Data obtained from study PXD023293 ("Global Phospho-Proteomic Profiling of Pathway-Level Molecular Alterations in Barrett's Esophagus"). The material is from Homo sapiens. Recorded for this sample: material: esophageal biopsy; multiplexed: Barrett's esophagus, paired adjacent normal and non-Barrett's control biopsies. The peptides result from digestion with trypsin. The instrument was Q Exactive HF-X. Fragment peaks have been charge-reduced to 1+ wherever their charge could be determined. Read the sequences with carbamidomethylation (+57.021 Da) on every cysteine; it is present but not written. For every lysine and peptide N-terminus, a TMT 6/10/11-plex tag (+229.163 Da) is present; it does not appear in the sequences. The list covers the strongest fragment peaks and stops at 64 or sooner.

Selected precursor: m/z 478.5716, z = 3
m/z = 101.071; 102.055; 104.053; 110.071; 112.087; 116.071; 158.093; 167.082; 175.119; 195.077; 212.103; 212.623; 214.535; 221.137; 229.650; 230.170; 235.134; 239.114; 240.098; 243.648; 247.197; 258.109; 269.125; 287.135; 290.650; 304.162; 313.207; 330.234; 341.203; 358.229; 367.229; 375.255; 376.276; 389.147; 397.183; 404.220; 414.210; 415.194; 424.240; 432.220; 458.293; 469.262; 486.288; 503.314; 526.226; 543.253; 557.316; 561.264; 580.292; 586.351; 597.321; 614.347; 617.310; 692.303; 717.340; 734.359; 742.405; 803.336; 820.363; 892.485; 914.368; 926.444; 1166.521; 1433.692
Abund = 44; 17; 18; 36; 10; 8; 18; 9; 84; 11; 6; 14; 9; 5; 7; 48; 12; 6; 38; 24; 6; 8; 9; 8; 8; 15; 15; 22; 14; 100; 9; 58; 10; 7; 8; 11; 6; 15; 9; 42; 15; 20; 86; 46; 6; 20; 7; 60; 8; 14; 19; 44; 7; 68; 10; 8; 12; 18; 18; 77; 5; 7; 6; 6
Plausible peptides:
1) QQQQMEQER, confident
Modifications: only the fixed ones; Monoisotopic mass: 1432.6932 Da; Error: -0.1 ppm; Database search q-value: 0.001; Measured neutral mass: 1432.693 Da; Order taken from the database: none
Interpreted peaks: 101.071 (imm. Q) | 102.055 (imm. E) | 104.053 (imm. M) | 112.087 (imm. R-NH3) | 158.093 (y1-NH3) | 175.119 (y1) | 230.170 (cleaved tag) | 240.098 (EQ-H2O internal) | 258.109 (EQ internal) | 287.135 (y2-NH3) | 304.162 (y2) | 330.234 (a1) | 358.229 (b1) | 389.147 (QME internal) | 414.210 (y3-H2O) | 415.194 (y3-NH3) | 432.220 (y3) | 458.293 (a2) | 469.262 (b2-NH3) | 486.288 (b2) | 543.253 (y4-H2O) | 561.264 (y4) | 586.351 (a3) | 597.321 (b3-NH3) | 614.347 (b3) | 692.303 (y5) | 742.405 (b4) | 803.336 (y6-NH3) | 820.363 (y6) | 1433.692 (p)